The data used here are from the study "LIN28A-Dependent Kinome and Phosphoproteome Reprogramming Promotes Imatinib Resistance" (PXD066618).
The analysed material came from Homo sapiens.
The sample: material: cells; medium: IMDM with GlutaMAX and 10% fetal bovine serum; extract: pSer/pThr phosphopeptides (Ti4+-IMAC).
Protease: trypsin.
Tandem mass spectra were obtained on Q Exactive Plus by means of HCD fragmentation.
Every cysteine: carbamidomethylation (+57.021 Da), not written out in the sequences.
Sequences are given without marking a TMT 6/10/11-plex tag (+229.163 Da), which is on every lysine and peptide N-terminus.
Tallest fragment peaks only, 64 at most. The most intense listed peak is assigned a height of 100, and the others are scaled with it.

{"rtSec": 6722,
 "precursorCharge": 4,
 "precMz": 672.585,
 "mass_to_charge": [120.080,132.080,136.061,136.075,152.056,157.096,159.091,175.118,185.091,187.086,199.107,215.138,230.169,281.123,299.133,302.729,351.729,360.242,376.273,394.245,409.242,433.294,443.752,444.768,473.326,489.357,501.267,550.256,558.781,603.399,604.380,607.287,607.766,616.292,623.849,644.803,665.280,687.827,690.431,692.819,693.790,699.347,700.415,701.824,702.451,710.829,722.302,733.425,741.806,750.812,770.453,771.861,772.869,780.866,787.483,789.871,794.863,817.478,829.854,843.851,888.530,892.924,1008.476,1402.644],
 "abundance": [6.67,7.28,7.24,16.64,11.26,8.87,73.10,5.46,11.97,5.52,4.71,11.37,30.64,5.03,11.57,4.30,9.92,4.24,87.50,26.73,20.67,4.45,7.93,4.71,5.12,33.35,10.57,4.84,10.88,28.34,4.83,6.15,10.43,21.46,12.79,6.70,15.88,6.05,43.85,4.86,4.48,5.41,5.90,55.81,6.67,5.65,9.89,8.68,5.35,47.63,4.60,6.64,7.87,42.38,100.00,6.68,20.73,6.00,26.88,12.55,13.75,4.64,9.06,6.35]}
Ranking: {"KDDS(ph)DDDGGGWITPSNIK": "confident, 99%"}
PTMs: phosphorylation on S4
Molecular formula: C104[13C]12H183N25[15N]3O42P
Calculated mass: 2686.3096 Da
Cleavages seen: 15 of 17
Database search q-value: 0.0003
Interpreted peaks: y1 = 376.273; y2 = 489.357; y3 = 603.399; y4 = 690.431; y5 = 787.483; y5(2+) = 394.245; y6 = 888.530; y6(2+) = 444.768; b2 = 702.451; b2(2+) = 351.729; b3 = 817.478; b3(2+) = 409.242; b5(2+) = 550.256; b6(2+) = 607.766; b7(2+) = 665.280; b8(2+) = 693.790; b9(2+) = 722.302; b10(2+) = 750.812; b11(2+) = 843.851; y5-17 = 770.453; b4-98(2+) = 443.752; b5-98(2+) = 501.267; b6-98(2+) = 558.781; b7-98(2+) = 616.292; b8-98(2+) = 644.803; b10-98 = 1402.644; b10-98(2+) = 701.824; b10-18(2+) = 741.806; b11-98(2+) = 794.863; int. PS-28 = 157.096; int. PS = 185.091; int. TP = 199.107; int. IT = 215.138; int. PSN-18 = 281.123; int. PSN = 299.133; immonium W = 159.091; tag ion = 230.169